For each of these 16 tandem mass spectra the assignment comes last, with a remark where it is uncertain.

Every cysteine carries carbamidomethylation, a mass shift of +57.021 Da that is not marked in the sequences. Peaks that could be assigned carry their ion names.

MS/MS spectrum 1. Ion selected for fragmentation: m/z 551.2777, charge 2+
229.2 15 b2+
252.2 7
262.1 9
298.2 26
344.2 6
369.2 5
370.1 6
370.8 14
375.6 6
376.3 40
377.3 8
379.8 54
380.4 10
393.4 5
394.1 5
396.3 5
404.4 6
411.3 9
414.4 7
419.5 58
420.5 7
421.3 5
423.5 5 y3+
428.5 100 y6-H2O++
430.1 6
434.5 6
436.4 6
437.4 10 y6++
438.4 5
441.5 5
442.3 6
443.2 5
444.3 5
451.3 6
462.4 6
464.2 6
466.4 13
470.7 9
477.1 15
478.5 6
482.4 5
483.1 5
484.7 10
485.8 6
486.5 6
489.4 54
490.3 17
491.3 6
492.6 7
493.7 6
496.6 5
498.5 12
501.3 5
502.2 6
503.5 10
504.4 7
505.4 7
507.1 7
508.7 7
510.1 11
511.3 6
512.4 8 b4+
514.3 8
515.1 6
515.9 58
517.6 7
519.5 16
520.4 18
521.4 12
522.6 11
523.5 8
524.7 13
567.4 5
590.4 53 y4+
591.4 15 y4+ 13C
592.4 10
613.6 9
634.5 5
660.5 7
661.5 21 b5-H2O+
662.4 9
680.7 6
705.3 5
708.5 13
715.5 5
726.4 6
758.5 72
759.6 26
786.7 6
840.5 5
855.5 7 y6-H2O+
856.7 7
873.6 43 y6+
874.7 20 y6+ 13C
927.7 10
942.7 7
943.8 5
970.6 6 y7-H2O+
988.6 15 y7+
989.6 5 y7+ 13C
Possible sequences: {"LDIK(ac)S(ph)FTR": 0.85, "LDIK(ac)SFT(ph)R": 0.05}
Too few site-determining ions to place the modification firmly.
Chemical formula: C46H77N12O17P

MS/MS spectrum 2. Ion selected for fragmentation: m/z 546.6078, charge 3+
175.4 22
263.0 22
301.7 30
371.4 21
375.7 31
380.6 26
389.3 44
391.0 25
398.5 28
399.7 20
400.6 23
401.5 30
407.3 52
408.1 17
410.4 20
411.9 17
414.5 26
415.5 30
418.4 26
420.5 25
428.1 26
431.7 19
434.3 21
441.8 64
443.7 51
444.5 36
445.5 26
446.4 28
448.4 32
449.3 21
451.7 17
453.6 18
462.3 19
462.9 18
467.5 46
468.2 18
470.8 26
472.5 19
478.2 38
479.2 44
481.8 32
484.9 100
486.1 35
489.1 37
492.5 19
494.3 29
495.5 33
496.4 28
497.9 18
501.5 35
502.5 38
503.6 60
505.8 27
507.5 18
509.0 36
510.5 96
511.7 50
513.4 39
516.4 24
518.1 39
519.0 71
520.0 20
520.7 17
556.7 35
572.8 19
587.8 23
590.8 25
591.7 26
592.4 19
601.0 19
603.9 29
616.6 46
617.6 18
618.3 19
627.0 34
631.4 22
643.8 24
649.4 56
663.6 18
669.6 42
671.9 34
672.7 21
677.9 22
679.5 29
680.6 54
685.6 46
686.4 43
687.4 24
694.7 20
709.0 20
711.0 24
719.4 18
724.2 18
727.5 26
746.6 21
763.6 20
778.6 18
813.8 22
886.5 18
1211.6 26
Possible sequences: no reliable match

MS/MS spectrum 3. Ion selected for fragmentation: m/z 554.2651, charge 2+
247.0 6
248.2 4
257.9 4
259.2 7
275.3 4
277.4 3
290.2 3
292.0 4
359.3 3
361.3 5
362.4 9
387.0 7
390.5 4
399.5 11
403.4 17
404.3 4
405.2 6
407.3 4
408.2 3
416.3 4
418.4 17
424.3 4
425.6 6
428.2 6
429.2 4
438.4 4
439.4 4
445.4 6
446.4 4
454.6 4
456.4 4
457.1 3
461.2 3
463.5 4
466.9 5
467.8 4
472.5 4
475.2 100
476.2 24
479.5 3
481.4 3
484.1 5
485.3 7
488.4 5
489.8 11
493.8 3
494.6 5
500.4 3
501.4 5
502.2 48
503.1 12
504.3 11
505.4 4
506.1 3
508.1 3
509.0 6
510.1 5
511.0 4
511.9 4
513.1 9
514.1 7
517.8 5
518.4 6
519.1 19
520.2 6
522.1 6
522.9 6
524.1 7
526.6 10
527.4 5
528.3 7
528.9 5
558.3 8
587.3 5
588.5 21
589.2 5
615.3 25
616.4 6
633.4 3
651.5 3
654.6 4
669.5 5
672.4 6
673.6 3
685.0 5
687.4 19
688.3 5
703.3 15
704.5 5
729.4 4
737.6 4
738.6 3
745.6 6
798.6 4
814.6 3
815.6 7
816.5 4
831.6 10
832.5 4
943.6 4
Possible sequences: not identified

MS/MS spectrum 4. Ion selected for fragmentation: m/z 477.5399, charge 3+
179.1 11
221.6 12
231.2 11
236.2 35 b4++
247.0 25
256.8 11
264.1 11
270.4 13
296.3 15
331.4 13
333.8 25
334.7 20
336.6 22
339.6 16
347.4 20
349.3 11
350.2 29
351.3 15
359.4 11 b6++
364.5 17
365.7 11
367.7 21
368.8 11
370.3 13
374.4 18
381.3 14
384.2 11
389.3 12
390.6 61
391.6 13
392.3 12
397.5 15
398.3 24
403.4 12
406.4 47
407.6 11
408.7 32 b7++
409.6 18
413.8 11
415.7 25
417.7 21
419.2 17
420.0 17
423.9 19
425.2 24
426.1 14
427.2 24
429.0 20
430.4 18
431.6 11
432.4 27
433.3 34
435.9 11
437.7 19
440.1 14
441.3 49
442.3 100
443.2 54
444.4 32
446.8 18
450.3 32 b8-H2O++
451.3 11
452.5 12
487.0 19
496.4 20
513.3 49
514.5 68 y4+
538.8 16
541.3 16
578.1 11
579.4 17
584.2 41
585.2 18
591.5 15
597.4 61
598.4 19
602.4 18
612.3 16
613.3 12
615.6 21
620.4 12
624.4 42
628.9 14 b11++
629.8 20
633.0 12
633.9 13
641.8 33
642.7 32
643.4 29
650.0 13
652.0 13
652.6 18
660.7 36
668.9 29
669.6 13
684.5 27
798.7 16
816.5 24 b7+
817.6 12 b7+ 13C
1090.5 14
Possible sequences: {"EGM(ox)HFVVTAT(ph)SR": 0.60, "EGM(ox)HFVVTATS(ph)R": 0.35}
Too few site-determining ions to place the modification firmly.

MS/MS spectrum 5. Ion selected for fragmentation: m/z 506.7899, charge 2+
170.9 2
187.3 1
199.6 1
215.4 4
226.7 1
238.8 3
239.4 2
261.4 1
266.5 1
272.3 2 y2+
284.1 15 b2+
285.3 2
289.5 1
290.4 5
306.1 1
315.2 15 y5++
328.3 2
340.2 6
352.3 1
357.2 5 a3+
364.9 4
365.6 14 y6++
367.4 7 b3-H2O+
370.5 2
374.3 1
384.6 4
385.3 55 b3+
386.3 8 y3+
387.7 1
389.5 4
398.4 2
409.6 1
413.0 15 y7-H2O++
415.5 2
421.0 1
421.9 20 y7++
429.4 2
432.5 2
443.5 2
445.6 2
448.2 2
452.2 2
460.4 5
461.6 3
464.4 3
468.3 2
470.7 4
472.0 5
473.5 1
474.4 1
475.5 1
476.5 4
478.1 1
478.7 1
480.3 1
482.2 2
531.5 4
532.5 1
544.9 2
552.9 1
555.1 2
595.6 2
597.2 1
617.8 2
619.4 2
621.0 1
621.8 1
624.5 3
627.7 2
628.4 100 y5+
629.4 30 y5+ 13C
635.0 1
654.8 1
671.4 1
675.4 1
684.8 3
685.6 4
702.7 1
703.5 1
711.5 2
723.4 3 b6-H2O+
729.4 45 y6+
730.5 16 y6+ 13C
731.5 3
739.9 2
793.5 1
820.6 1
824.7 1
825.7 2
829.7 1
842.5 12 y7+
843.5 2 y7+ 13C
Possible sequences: {"K(ac)ITEINPR": 0.85, "(ac)-KITEINPR": 0.05}
Too few site-determining ions to place the modification firmly.
Chemical formula: C44H77N13O14

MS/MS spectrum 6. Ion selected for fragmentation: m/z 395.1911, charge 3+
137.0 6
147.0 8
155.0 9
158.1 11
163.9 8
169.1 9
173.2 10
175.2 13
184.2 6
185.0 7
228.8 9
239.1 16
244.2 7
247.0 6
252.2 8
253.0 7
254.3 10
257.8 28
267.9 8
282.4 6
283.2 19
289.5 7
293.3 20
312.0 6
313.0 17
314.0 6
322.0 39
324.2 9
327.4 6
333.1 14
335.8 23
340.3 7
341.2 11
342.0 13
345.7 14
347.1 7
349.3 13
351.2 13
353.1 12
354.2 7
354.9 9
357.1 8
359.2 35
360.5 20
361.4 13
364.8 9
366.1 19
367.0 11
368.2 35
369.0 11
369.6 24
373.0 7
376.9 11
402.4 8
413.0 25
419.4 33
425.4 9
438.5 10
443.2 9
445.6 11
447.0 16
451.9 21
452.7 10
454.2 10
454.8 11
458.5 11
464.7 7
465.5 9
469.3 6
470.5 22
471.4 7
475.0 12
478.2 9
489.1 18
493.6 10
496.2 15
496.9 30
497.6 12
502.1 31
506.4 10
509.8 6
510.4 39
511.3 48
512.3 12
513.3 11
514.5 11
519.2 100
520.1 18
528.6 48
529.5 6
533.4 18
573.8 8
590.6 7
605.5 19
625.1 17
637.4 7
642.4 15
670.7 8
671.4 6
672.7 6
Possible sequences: none found

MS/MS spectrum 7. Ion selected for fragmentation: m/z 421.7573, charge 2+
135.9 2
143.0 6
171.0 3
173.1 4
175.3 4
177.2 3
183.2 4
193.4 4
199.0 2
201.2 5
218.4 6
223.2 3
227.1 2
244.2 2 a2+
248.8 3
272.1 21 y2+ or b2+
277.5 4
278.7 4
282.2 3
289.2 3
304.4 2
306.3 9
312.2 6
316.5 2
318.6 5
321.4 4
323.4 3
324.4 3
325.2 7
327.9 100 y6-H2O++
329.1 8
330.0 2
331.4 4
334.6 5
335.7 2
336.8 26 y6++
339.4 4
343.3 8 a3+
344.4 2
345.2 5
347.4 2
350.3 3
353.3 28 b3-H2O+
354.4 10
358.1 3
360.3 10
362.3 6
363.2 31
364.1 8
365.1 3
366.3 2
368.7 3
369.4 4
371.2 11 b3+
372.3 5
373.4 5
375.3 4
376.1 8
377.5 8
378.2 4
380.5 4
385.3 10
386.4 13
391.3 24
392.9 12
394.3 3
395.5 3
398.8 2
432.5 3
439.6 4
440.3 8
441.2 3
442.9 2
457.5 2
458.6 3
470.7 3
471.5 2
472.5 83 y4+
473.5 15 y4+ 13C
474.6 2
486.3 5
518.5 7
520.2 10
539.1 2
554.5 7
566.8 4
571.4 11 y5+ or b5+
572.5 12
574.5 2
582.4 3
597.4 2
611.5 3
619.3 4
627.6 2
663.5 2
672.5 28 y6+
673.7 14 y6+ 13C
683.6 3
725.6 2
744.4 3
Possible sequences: {"K(ac)TVVTPR": 0.90}
Chemical formula: C37H67N11O11

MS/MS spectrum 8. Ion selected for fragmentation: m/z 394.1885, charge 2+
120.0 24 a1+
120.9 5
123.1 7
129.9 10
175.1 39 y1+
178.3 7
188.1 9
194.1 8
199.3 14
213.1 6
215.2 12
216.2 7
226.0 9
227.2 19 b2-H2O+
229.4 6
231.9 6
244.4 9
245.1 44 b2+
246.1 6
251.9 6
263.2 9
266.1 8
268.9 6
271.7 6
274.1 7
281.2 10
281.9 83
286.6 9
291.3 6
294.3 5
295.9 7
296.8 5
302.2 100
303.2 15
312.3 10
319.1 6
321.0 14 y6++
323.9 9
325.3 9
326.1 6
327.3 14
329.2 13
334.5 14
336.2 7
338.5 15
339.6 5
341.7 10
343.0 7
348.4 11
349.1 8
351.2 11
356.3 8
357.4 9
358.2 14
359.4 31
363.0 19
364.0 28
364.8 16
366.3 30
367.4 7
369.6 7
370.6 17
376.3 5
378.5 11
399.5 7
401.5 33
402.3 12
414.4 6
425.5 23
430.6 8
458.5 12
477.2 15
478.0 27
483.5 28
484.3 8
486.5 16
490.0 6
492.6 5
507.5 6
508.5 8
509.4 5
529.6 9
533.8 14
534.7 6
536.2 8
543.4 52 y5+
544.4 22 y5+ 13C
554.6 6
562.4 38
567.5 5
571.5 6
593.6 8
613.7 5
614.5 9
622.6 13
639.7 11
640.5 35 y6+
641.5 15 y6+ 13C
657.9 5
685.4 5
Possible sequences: {"M(ox)PPPSSR": 0.90}
Chemical formula: C32H54N10O11S

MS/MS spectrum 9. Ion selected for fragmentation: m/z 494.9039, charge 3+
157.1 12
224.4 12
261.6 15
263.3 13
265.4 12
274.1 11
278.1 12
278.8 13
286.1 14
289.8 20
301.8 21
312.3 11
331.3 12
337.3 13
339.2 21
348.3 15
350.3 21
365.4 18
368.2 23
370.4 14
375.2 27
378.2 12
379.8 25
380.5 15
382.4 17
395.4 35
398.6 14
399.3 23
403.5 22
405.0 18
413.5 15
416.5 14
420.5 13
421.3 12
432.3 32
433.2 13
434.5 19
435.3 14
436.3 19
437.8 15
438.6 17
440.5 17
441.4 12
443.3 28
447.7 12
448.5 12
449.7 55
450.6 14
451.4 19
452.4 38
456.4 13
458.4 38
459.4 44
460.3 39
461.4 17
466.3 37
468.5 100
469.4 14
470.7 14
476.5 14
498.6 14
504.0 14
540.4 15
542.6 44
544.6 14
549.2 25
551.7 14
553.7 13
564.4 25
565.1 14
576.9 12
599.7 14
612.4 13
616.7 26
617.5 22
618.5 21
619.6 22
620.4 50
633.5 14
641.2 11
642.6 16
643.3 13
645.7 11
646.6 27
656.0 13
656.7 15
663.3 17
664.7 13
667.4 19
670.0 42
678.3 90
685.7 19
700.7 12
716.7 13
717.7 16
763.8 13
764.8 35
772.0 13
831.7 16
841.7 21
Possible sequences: none found

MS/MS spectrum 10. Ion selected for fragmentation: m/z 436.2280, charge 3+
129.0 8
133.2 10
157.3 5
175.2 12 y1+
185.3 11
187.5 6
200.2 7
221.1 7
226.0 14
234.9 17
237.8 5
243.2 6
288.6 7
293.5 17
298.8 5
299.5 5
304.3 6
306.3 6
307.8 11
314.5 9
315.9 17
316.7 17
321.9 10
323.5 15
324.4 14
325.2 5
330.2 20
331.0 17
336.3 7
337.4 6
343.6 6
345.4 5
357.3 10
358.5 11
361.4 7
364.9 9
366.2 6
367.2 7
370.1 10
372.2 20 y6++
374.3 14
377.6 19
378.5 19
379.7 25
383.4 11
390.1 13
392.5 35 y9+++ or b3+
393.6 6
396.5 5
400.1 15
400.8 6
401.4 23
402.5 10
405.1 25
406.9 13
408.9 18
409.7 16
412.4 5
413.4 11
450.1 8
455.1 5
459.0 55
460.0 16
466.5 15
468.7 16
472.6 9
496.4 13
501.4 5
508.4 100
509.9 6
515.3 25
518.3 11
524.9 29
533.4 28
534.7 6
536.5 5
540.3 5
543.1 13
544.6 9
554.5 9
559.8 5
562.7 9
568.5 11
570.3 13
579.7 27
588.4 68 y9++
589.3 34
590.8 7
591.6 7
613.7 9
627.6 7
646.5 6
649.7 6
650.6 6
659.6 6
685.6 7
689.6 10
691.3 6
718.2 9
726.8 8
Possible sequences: {"EM(ox)DK(ac)AERVLR with an M+2 precursor": 0.99}
Chemical formula: C53H93N17O19S

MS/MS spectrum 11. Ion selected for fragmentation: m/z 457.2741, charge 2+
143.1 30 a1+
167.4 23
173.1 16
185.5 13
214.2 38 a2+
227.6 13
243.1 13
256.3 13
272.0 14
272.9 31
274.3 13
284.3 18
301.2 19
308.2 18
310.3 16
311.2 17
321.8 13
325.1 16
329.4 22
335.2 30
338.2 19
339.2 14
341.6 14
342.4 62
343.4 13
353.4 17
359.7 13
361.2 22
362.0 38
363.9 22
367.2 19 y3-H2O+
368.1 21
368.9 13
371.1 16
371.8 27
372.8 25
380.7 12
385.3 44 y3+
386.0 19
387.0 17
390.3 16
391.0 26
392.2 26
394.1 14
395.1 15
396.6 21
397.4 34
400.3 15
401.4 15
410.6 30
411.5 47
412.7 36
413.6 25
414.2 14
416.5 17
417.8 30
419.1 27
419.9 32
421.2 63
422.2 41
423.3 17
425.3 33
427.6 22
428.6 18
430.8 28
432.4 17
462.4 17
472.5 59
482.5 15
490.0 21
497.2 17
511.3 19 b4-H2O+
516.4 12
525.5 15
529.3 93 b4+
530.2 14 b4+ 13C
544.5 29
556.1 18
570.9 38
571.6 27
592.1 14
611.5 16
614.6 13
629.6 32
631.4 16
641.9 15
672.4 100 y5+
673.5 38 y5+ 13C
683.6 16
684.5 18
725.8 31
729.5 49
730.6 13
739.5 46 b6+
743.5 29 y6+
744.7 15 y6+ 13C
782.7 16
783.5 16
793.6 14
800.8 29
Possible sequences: {"K(ac)AMRPLR": 0.90}
Chemical formula: C39H72N14O9S

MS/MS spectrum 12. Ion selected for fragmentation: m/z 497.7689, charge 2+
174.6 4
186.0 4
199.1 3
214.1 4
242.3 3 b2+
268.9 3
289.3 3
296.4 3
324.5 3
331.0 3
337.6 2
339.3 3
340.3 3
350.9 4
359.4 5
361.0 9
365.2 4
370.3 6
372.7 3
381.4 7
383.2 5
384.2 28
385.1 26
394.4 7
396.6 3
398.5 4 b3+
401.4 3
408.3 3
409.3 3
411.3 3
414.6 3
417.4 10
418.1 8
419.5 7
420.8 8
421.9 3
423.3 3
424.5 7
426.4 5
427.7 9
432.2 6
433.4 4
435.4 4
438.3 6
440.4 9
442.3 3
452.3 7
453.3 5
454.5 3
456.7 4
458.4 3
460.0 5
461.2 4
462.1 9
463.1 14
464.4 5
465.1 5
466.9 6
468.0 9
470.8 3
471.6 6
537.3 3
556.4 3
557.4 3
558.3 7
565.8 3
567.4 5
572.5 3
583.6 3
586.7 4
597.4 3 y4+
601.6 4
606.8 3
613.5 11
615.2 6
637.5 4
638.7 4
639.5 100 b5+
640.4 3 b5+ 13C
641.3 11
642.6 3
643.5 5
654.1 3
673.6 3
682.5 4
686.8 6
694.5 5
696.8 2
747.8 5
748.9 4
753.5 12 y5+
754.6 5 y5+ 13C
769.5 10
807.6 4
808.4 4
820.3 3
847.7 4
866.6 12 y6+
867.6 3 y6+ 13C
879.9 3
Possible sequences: {"QLRK(ac)AT(ph)R": 0.60, "(ac)-QLRKAT(ph)R": 0.30}
Too few site-determining ions to place the modification firmly.

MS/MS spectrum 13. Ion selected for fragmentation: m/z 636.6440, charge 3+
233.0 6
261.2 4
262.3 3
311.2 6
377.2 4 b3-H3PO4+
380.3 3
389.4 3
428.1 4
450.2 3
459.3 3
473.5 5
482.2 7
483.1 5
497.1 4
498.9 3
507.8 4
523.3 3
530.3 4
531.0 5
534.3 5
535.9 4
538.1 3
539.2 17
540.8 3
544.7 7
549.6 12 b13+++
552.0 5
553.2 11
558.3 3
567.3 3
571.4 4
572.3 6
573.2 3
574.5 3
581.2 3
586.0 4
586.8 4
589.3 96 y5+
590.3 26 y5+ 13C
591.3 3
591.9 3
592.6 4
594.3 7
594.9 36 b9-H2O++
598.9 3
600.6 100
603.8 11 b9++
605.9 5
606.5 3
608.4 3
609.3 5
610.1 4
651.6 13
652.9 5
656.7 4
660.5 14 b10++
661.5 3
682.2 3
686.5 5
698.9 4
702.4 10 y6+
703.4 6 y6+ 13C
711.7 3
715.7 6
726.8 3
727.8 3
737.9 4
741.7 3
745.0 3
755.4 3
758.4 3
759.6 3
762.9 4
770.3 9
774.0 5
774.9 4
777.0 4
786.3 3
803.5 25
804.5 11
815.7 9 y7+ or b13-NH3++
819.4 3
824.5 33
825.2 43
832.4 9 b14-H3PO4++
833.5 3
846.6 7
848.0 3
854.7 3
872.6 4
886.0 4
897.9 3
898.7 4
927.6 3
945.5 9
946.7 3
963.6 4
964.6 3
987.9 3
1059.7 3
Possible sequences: {"HRT(ph)LWDM(ox)GIIVDLDK": 0.95}
Chemical formula: C81H131N22O27PS

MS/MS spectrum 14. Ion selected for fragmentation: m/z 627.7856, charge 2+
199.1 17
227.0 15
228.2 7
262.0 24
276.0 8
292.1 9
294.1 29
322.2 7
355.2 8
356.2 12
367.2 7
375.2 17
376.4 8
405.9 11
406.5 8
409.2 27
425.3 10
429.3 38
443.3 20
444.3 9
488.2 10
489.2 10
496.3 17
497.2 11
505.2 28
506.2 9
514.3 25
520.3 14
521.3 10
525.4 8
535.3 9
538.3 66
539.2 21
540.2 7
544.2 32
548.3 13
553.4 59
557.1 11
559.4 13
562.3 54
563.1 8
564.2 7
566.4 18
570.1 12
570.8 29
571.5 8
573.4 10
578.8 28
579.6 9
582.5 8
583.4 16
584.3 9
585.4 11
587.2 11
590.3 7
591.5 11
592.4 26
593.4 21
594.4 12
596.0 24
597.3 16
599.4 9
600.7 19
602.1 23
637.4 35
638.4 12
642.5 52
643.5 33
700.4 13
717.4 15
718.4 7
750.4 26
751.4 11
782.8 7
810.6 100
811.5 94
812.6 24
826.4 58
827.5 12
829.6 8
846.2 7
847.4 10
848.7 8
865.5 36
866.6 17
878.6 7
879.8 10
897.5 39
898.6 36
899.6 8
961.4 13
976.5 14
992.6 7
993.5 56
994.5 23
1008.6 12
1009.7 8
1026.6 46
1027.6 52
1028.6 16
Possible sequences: no peptide assigned

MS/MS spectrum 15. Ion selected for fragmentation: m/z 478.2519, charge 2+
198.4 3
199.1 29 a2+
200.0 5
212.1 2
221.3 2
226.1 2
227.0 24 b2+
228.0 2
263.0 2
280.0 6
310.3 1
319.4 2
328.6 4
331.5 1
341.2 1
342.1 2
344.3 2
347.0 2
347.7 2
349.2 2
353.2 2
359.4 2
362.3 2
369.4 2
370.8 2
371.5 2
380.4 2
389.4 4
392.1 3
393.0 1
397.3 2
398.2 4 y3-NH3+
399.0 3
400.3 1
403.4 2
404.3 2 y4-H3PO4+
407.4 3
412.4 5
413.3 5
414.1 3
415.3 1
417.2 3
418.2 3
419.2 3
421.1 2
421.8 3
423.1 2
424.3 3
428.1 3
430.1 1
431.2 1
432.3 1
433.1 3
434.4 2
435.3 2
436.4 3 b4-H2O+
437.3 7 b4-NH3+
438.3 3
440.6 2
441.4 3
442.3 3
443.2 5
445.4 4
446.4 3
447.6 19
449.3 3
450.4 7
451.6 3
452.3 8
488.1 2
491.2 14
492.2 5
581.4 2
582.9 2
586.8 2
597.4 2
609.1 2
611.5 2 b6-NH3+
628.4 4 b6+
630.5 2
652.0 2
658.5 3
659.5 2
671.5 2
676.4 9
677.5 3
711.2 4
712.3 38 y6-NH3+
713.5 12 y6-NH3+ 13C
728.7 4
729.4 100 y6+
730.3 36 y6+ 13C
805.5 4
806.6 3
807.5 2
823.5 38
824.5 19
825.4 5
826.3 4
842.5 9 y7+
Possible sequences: {"LIK(ac)GSST(ph)K": 0.85, "LIK(ac)GSS(ph)TK": 0.05}
Too few site-determining ions to place the modification firmly.
Chemical formula: C38H71N10O16P

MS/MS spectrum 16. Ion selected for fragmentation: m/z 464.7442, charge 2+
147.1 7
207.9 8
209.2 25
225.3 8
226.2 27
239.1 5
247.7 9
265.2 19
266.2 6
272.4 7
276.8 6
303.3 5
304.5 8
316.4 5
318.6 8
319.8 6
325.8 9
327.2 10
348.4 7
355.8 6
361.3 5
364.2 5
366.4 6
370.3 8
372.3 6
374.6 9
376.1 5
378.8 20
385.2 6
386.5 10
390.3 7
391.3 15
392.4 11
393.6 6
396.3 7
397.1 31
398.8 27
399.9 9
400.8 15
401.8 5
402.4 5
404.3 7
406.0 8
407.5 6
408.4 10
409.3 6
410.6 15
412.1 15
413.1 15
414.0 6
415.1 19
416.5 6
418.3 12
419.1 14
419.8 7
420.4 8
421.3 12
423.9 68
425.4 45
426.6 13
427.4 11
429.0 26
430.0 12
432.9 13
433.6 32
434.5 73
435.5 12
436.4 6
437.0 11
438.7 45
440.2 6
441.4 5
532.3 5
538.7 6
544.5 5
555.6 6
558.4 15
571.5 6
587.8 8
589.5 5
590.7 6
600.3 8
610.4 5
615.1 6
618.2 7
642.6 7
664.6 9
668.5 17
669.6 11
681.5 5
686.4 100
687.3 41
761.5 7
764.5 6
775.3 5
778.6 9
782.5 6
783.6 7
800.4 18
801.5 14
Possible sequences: not identified

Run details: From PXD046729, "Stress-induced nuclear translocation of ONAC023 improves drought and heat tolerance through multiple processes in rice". The sample is from Oryza sativa. Seedlings crosslinked with EGS and formaldehyde, proteins extracted and immunoprecipitated with anti-FLAG magnetic beads, eluted, briefly run on SDS-PAGE, in-gel trypsin digestion; LC-MS/MS on Orbitrap Velos Pro. Note that the instrument was LTQ Orbitrap Velos. Fragment m/z values are accurate only to about 0.5.